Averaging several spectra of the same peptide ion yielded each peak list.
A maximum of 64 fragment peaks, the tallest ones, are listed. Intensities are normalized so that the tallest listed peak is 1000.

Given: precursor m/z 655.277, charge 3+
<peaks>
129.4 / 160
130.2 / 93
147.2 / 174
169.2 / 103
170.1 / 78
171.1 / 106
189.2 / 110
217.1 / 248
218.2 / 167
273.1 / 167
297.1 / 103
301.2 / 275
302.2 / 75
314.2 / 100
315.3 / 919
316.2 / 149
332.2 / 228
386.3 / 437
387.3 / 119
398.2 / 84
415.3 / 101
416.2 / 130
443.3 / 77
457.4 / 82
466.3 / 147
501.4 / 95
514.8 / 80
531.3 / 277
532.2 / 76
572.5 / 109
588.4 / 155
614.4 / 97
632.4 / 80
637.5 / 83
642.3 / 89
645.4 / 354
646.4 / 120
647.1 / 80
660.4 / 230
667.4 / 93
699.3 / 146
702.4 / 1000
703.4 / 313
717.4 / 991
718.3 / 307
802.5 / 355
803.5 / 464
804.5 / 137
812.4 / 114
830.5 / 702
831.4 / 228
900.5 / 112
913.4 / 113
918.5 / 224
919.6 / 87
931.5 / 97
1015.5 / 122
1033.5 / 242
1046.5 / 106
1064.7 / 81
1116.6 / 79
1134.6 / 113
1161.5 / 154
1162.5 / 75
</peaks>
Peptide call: HYDDEGLTDDTGGSDAPAK, confident
PTMs: none
Calculated mass: 1962.8079 Da
Matched intensity: 81%
Bond coverage: 15 of 18
Stretches of unproven order: H1-Y2, E5-G6, P17-A18
Fragment matches: 147.2 (y1), 273.1 (a2), 301.2 (b2), 315.3 (y3), 386.3 (y4), 387.3 (y4 13C), 398.2 (b3-H2O), 416.2 (b3), 466.3 (b8++), 501.4 (y5), 514.8 (b9-H2O++), 531.3 (b4), 532.2 (b4 13C), 572.5 (b10-H2O++), 588.4 (y6), 642.3 (b5-H2O), 645.4 (y7), 646.4 (y7 13C), 660.4 (b5 or b12++), 699.3 (b6-H2O), 702.4 (y8), 703.4 (y8 13C), 717.4 (b6), 718.3 (b6 13C), 802.5 (a7), 803.5 (y9), 804.5 (y9 13C), 812.4 (b7-H2O), 830.5 (b7), 831.4 (b7 13C), 900.5 (b18-H2O++ or y10-H2O), 913.4 (b8-H2O), 918.5 (y10), 919.6 (y10 13C), 931.5 (b8), 1015.5 (y11-H2O), 1033.5 (y11), 1046.5 (b9), 1116.6 (y12-H2O), 1134.6 (y12), 1161.5 (b10), 1162.5 (b10 13C)

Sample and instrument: The sample analysed here came from Zea mays. Precursors were fragmented using HCD. Fragment tolerance: 0.5 m/z.